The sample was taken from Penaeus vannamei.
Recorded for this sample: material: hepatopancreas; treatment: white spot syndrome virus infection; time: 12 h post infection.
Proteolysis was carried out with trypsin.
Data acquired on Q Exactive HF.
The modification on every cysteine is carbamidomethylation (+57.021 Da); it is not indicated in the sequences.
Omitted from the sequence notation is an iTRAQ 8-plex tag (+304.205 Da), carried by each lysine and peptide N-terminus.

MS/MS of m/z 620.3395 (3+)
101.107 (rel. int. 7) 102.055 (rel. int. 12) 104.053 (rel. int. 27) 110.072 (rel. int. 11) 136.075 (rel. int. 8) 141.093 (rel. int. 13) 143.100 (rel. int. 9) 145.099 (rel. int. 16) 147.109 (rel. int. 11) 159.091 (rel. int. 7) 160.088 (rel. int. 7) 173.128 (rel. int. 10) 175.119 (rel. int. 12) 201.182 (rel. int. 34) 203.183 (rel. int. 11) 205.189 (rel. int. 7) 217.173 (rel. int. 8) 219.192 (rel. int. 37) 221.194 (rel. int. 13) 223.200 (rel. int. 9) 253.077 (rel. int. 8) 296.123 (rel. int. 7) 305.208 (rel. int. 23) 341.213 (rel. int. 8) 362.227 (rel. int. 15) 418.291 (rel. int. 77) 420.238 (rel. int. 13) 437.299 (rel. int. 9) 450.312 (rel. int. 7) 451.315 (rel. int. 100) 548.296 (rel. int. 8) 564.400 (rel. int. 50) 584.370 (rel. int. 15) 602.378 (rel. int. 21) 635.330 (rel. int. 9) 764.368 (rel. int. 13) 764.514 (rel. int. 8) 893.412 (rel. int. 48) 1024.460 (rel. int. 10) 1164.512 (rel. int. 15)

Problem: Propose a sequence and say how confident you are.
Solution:
1) DQSEEMASLLK (confident)

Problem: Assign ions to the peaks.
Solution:
102.055,imm E
104.053,imm M
420.238,b_1
451.315,y_1
548.296,b_2
564.400,y_2
635.330,b_3
764.368,b_4
764.514,y_4
893.412,b_5
1024.460,b_6
1164.512,b_8-H2O

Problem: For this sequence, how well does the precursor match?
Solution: Since the calculated m/z is 620.3395, the error works out to 0.0 ppm.

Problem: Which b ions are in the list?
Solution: b1, b2, b3, b4, b5 and b6.

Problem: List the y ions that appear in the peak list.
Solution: y1, y2 and y4.

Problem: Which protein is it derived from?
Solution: Putative GRIP and coiled-coil domain-containing protein 2 (C7M84_011958, A0A423SZY4), residues 324 to 334.